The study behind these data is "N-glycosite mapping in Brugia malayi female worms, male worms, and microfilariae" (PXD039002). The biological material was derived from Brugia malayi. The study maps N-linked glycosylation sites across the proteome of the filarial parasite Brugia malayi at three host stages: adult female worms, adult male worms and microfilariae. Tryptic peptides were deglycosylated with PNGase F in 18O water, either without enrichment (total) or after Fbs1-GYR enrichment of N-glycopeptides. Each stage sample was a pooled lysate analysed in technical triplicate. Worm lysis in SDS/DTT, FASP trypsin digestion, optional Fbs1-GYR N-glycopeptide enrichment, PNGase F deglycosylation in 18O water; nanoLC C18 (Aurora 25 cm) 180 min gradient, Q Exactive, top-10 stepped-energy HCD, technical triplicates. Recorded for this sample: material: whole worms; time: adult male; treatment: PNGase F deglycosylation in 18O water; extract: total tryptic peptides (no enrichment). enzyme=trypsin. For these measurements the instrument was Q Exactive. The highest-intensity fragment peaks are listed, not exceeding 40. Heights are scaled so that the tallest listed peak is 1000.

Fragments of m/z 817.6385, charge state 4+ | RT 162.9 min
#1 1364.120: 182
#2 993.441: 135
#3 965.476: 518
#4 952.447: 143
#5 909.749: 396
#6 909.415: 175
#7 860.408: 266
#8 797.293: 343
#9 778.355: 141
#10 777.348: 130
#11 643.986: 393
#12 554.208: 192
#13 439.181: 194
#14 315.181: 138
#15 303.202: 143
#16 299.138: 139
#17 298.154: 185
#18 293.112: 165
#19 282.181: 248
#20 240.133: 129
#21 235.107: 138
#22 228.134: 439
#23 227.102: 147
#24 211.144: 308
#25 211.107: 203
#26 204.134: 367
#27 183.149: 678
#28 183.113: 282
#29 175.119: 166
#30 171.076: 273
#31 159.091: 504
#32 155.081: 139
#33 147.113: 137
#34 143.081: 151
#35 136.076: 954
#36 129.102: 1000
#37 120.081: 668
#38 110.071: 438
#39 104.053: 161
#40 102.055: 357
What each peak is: {"147.113": "y1 +K", "204.134": "y2 +G", "303.202": "y3 +V", "860.408": "y14^2+", "965.476": "y16^2+ +PI", "643.986": "y16^3+", "909.415": "y24^3+", "228.134": "b2 +LN", "129.102": "y1-H2O", "211.107": "b2-NH3", "183.149": "PI-CO internal", "211.144": "PI internal", "227.102": "PE internal", "235.107": "AY internal", "282.181": "PIA internal", "293.112": "YE internal", "315.181": "WK internal", "439.181": "PPED internal", "554.208": "PPEDD internal", "102.055": "immonium E", "120.081": "immonium F", "136.076": "immonium Y", "159.091": "immonium W", "909.749": "y24^3+ iso1"}
Peptide: LNWKPPEDDGGEPIAYYEIEKFDEEVGK [fairly high]
Chemical formula: C149H215N33O50 | Monoisotopic mass: 3266.5296 Da | Backbone bonds with an ion: 7 of 27 | Organism: Brugia malayi | Observed mass: 3266.525 Da